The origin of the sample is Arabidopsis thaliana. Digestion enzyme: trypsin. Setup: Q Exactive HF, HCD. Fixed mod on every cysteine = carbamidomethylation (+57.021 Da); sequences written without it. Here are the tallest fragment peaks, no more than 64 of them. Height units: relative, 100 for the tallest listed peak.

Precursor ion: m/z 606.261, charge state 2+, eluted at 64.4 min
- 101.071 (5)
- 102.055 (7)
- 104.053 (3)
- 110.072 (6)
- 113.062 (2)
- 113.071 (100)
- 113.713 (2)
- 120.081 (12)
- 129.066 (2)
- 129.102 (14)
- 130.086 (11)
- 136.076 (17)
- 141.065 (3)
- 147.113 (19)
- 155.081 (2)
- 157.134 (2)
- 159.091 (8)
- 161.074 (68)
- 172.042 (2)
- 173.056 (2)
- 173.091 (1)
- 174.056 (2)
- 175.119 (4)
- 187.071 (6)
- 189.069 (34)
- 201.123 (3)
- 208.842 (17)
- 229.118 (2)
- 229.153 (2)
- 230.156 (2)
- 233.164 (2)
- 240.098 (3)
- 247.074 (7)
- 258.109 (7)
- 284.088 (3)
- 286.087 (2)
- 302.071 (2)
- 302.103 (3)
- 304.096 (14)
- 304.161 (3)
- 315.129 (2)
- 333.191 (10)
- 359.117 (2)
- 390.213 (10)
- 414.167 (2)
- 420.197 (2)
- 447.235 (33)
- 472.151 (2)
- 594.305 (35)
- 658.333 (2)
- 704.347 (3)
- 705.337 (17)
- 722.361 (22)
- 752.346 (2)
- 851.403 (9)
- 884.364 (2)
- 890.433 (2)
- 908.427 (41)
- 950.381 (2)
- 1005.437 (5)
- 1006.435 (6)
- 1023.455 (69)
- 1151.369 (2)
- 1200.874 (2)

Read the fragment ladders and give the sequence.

The 2+ precursor ion, m/z 606.261, has neutral mass 1210.507 Da.

y series, reading in from the C-terminus, initial value water plus a proton (19.018):
y1 147.113: +128.095 = K
y2 333.191: +186.078 = W
y3 390.213: +57.022 = G
y4 447.235: +57.022 = G
y5 594.305: +147.070 = F
y6 722.361: +128.056 = Q
y7 851.403: +129.042 = E
y8 908.427: +57.024 = G
y9 1023.455: +115.028 = D
Between the last y ion and the whole peptide (MH+): 188.06 = a gap that may be G + M, or S + T (this step gives no order)

b fragments, read from the N-terminus, starting with one proton (1.007):
b2 189.069: +188.062 = a gap that may be G + M, or S + T (this step gives no order)
b3 304.096: +115.027 = D

These singly charged ions give only part of the sequence: [188.062 Da]DGEQFGGWK.

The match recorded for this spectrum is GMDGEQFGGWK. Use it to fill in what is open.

GM accounts for the 188.062 gap (calc. 188.062).
Its calculated mass is 1210.508 Da, and the precursor gives 1210.507.

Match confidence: 99%
Peak assignments:
Imm-Q 101.071
Imm-E 102.055
Imm-M 104.053
Imm-F 120.081
y1-H2O 129.102
y1-NH3 130.086
y1 147.113
Imm-W 159.091
a2 161.074
int(DG) 173.056
int(GE) 187.071
b2 189.069
int(EQ-H2O) 240.098
int(MD) 247.074
int(EQ) 258.109
b3-H2O 286.087
b3 304.096
int(GEQ) 315.129
y2 333.191
y3 390.213
y4 447.235
b5-H2O 472.151
y5 594.305
y6-NH3 705.337
y6 722.361
y7 851.403
y8 908.427
y9-H2O 1005.437
y9-NH3 1006.435
y9 1023.455